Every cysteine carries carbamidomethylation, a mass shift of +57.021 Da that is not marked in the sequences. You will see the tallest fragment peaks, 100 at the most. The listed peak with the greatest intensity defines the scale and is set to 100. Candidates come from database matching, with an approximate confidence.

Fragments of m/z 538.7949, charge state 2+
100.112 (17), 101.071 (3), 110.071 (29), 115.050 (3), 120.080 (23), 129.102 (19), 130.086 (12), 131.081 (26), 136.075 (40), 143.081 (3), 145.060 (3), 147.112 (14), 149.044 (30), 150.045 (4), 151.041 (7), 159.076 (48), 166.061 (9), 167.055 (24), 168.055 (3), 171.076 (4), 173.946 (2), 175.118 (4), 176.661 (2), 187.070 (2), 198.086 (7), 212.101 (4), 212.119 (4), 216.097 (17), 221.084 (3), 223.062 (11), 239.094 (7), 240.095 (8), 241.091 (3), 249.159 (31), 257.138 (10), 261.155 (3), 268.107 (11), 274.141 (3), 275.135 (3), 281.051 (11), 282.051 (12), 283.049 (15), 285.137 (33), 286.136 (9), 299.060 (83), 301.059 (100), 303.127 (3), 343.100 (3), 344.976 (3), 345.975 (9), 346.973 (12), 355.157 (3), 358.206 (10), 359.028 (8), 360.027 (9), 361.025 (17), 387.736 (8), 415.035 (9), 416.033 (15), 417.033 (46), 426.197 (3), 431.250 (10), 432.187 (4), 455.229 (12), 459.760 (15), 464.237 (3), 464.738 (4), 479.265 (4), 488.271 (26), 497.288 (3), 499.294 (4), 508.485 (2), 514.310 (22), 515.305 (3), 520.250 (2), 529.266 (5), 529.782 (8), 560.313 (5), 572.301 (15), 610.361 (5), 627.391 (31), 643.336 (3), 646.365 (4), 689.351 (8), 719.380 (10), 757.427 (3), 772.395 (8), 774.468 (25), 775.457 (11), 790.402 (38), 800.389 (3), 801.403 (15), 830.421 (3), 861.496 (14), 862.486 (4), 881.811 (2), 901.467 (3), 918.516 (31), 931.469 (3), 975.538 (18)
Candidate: TGGSFIRPNK (high)
Modified residues: none
Precursor mass error: -2.0 ppm
Source protein: Tubulin-specific chaperone E (TBCE, Q15813)
Residues: 65-74
Protein's organism: Homo sapiens
Measured neutral mass: 1075.575 Da
Peak annotations:
ion	m/z
imm F	120.080
y1-H2O	129.102
y1-NH3	130.086
a2	131.081
y1	147.112
b2	159.076
b3-H2O	198.086
b3	216.097
y2	261.155
a4	275.135
b4	303.127
y3	358.206
y6^2	387.736
y7^2	431.250
b5-H2O	432.187
y8^2	459.760
y9-H2O^2	479.265
y9^2	488.271
y4-NH3	497.288
y4	514.310
prec-H2O^2	529.782
y5-NH3	610.361
y5	627.391
b7	719.380
y6-NH3	757.427
y6	774.468
y7	861.496
y8	918.516
y9	975.538

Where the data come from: The specimen is from Homo sapiens. Conditions of this sample: run type: fraction series; strain: MHCC97H; material: cells; health: hepatocellular carcinoma; method: Q Exactive, data-dependent LC-MS/MS. Peptides were fragmented with HCD.